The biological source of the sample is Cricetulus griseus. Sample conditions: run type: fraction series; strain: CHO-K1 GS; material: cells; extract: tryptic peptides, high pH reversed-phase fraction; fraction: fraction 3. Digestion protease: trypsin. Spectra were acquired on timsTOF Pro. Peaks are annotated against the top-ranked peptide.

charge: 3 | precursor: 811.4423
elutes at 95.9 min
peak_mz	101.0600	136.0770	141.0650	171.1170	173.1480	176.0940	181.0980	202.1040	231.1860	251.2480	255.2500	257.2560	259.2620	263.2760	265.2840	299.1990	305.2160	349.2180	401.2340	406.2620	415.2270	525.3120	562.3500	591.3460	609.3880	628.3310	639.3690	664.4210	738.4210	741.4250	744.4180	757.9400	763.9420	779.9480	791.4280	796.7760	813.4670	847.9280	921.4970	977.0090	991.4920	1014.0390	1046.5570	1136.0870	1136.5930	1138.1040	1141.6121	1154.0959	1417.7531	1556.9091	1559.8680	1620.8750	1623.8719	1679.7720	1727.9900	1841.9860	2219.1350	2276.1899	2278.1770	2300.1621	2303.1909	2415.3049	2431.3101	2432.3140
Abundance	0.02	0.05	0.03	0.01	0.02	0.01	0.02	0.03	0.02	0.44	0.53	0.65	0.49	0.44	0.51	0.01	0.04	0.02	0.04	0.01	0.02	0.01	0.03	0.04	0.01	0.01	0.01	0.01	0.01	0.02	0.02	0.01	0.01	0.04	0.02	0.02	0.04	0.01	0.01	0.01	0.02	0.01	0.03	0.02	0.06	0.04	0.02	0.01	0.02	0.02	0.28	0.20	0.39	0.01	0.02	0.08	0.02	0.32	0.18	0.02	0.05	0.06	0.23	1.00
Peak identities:
y3 +TGK(tmtpro) 609.3880
y4 +E 738.4210
y13 1841.9860
y13²⁺ 921.4970
y15²⁺ +GQ 1014.0390
b1 +(tmtpro)-T 406.2620
b3 +GQ 591.3460
b7 1046.5570
b15²⁺ 991.4920
y8-H2O²⁺ 628.3310
y14-NH3²⁺ 977.0090
parent 2432.3140
immonium Y 136.0770
intact tag 305.2160
Peptide call: (tmtpro)-TGQPMINLYTDRETGK(tmtpro)
Est. probability: 90%
Runners-up: none found
Modifications: a TMTpro tag on the N-terminus and a TMTpro tag on K16; Molecular formula: C93[13C]14H176N24[15N]4O33S; Monoisotopic mass: 2431.3026 Da; Error: +1.0 ppm; Bond coverage: 6 of 15; Organism: Cricetulus griseus; Stretches of unproven order: G2-Q3, P4-N7, L8-R12, T14-G15